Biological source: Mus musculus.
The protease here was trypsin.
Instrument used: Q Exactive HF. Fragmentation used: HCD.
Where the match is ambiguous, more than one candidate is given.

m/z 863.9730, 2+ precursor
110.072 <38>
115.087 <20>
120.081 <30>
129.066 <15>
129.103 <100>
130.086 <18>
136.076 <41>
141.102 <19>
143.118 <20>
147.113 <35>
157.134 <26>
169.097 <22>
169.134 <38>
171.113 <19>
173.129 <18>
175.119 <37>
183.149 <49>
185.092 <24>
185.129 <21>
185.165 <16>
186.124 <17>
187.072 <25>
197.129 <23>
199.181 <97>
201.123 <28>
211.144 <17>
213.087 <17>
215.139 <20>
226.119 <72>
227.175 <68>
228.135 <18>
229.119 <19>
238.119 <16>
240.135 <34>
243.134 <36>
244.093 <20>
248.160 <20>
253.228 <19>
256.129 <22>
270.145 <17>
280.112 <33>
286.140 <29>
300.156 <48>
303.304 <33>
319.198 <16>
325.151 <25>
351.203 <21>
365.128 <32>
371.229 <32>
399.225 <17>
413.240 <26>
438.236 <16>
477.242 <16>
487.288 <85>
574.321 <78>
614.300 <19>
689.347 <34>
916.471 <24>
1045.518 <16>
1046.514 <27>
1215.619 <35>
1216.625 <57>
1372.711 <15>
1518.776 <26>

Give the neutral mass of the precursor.
From (m/z − 1.00728) × 2 we get 1725.931 Da.

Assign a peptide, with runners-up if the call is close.
  LLEGVGLENLDSPAATK [90%]

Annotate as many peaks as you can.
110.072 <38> none
115.087 <20> none
120.081 <30> none
129.066 <15> none
129.103 <100> y1-H2O
130.086 <18> y1-NH3
136.076 <41> none
141.102 <19> none
143.118 <20> none
147.113 <35> y1
157.134 <26> none
169.097 <22> none
169.134 <38> none
171.113 <19> none
173.129 <18> none
175.119 <37> none
183.149 <49> none
185.092 <24> none
185.129 <21> none
185.165 <16> none
186.124 <17> none
187.072 <25> none
197.129 <23> none
199.181 <97> a2
201.123 <28> none
211.144 <17> none
213.087 <17> none
215.139 <20> none
226.119 <72> none
227.175 <68> b2
228.135 <18> none
229.119 <19> none
238.119 <16> int(SPA-H2O)
240.135 <34> int(PAA)
243.134 <36> none
244.093 <20> none
248.160 <20> y2
253.228 <19> none
256.129 <22> int(SPA)
270.145 <17> none
280.112 <33> none
286.140 <29> int(EGV)
300.156 <48> int(LEG)
303.304 <33> none
319.198 <16> y3
325.151 <25> none
351.203 <21> none
365.128 <32> none
371.229 <32> none
399.225 <17> int(LEGV)
413.240 <26> b4
438.236 <16> none
477.242 <16> none
487.288 <85> y5
574.321 <78> y6
614.300 <19> none
689.347 <34> y7
916.471 <24> y9
1045.518 <16> y10
1046.514 <27> none
1215.619 <35> y12
1216.625 <57> none
1372.711 <15> none
1518.776 <26> none

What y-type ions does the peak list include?
y1, y2, y3, y5, y6, y7, y9, y10 and y12.

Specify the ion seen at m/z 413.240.
m/z: 413.240 | Ion: b4 | Description: the first 4 residues (LLEG), charge 1+